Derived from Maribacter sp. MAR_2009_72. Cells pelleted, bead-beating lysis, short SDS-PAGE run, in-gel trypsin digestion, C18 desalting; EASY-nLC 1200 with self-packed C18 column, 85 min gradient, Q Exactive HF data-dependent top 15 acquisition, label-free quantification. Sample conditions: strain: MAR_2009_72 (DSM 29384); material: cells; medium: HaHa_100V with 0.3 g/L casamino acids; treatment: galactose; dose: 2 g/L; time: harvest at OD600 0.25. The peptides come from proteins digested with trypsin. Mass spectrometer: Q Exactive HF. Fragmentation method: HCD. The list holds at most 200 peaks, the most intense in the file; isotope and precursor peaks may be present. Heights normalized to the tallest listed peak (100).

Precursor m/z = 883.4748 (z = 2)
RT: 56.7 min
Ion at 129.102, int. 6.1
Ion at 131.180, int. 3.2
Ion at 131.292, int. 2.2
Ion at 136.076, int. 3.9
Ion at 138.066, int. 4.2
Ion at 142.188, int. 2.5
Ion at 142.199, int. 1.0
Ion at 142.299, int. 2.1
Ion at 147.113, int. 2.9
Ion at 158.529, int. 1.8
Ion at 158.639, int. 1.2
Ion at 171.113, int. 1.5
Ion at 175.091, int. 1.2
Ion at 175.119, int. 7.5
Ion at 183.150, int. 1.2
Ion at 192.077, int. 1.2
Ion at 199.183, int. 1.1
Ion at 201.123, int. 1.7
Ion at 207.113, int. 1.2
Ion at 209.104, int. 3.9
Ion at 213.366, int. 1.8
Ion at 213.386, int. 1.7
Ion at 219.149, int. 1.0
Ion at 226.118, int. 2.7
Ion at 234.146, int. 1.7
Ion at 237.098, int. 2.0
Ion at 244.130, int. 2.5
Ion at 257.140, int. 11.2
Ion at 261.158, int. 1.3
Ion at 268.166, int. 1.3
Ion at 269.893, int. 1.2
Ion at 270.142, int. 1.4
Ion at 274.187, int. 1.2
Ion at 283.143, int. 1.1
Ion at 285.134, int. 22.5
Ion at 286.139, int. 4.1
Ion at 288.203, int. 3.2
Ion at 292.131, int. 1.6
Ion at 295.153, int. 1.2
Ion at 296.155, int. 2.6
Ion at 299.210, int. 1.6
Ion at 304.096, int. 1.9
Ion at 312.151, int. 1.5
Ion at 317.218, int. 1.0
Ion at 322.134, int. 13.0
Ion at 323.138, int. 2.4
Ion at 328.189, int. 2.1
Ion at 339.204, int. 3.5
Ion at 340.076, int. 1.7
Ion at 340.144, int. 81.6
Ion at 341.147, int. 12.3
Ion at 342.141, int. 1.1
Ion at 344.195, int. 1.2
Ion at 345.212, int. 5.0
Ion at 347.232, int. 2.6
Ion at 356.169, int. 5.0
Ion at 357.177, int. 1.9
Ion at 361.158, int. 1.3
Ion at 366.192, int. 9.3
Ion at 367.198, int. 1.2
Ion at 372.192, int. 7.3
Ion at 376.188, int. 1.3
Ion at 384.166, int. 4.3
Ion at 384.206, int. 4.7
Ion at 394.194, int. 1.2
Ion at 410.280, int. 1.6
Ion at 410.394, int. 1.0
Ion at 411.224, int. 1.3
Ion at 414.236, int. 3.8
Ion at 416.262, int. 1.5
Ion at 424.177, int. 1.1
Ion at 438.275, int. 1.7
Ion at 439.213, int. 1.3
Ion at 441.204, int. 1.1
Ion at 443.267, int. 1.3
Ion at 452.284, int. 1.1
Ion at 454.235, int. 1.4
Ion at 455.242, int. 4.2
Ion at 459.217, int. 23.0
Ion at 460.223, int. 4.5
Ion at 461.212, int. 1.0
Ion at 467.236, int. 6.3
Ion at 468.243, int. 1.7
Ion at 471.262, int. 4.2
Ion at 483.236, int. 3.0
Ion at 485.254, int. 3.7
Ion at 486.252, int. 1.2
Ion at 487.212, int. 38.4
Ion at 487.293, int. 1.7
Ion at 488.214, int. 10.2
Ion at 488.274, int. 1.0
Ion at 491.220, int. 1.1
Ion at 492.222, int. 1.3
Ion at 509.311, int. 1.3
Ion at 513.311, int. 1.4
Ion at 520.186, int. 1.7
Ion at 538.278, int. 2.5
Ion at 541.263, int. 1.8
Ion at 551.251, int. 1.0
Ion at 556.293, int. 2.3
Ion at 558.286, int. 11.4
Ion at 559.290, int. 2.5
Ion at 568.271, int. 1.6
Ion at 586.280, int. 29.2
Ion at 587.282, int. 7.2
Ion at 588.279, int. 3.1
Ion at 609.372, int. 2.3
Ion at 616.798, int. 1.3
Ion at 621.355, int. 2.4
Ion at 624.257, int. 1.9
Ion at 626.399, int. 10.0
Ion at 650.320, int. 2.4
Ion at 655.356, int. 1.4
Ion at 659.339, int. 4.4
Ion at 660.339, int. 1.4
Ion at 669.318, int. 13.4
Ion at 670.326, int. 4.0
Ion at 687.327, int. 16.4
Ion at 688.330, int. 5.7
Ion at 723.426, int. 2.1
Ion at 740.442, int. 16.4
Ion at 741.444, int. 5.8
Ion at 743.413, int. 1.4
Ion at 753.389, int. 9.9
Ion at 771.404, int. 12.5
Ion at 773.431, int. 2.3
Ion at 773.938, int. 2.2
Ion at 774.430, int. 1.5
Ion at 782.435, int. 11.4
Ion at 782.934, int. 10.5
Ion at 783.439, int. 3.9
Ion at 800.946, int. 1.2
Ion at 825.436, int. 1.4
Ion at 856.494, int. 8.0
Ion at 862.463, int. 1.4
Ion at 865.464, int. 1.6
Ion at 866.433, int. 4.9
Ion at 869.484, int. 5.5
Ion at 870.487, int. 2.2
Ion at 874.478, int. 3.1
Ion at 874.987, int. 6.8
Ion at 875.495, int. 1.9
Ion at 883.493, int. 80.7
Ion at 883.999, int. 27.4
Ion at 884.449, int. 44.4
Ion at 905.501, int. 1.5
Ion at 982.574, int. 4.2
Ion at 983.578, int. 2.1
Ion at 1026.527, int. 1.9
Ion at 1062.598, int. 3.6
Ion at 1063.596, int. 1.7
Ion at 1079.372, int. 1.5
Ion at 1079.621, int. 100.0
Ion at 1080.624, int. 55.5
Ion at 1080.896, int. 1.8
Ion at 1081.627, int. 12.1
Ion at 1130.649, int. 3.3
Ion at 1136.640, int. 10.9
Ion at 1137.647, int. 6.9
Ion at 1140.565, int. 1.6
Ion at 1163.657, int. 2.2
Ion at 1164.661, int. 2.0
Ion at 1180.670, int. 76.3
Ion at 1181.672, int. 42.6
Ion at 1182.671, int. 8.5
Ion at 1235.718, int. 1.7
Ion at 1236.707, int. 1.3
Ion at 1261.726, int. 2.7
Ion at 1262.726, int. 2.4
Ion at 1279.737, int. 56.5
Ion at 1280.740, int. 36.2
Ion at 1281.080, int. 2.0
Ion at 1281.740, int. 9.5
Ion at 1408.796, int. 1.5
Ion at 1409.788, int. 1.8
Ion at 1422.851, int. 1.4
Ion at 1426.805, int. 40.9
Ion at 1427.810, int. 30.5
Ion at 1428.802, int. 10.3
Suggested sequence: MAHFVTPLENPLQIR, probability 0.99
Mods: none; Formula: C80H128N22O21S; Calculated mass: 1764.9345 Da; Error: +0.3 ppm; Bond coverage: 12 of 14; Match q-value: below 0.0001
What each peak is:
- a2, 175.091
- y1, 175.119
- internal VT, 201.123
- internal AH, 209.104
- internal HF-CO, 257.140
- internal HF, 285.134
- internal HF M+1, 286.139
- y2, 288.203
- a3, 312.151
- b3-H2O, 322.134
- internal ENP-H2O, 323.138
- internal PLQ, 339.204
- b3, 340.144
- internal ENP, 341.147
- internal AHF, 356.169
- internal LEN, 357.177
- internal HFV, 384.206
- y3, 416.262
- internal PLQI, 452.284
- internal AHFV, 455.242
- a4, 459.217
- a4 M+1, 460.223
- internal HFVT, 485.254
- b4, 487.212
- b4 M+1, 488.214
- a5, 558.286
- a5 M+1, 559.290
- b5-H2O, 568.271
- b5, 586.280
- b5 M+1, 587.282
- y5-NH3, 609.372
- y5, 626.399
- b6-H2O, 669.318
- b6-H2O M+1, 670.326
- b6, 687.327
- b6 M+1, 688.330
- y6, 740.442
- y6 M+1, 741.444
- y13-H2O^2, 773.431
- y13-H2O^2 M+1, 773.938
- y13^2, 782.435
- y13^2 M+1, 782.934
- y13^2 M+2, 783.439
- y7, 869.484
- y7 M+1, 870.487
- precursor-H2O^2, 874.478
- y8, 982.574
- y8 M+1, 983.578
- y9-NH3, 1062.598
- y9-NH3 M+1, 1063.596
- y9, 1079.621
- y9 M+1, 1080.624
- y9 M+2, 1081.627
- y10, 1180.670
- y10 M+1, 1181.672
- y10 M+2, 1182.671
- y11-H2O, 1261.726
- y11-H2O M+1, 1262.726
- y11, 1279.737
- y11 M+1, 1280.740
- y11 M+2, 1281.740
- y12-H2O, 1408.796
- y12-NH3, 1409.788
- y12, 1426.805
- y12 M+1, 1427.810
- y12 M+2, 1428.802